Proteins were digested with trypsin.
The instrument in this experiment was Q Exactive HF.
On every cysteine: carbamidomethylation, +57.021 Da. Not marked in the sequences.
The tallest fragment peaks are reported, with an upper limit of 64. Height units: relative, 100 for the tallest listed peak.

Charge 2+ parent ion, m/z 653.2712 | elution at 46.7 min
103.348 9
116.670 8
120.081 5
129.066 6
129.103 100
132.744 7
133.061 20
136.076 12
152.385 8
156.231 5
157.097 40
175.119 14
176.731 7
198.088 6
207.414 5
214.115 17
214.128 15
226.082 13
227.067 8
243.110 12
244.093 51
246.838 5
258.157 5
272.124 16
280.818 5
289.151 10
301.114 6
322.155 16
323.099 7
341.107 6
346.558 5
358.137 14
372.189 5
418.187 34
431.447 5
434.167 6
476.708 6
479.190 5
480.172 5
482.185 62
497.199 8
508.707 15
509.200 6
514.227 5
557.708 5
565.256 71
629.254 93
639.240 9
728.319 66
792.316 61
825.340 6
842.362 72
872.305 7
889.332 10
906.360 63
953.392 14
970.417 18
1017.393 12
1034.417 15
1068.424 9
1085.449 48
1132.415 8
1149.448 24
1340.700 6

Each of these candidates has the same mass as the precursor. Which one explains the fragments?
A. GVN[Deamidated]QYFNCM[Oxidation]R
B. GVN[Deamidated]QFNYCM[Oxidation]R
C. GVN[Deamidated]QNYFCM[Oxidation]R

The answer is C. A count of matched b and y ions gives 8 for A, 8 for B and 11 for C.

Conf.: almost certain, 99%
Interpreted peaks:
120.081: imm. F
129.103: a2
136.076: imm. Y
157.097: b2
175.119: y1
243.110: internal QN
244.093: internal N[Deamidated]Q
258.157: y2-CH4SO
272.124: b3
322.155: y2
358.137: internal N[Deamidated]QN
418.187: y3-CH4SO
482.185: y3
497.199: b5-NH3
509.200: y7-NH3++
514.227: b5
565.256: y4-CH4SO
629.254: y4
728.319: y5-CH4SO
792.316: y5
842.362: y6-CH4SO
889.332: y6-NH3
906.360: y6
970.417: y7-CH4SO
1017.393: y7-NH3
1034.417: y7
1085.449: y8-CH4SO
1132.415: y8-NH3
1149.448: y8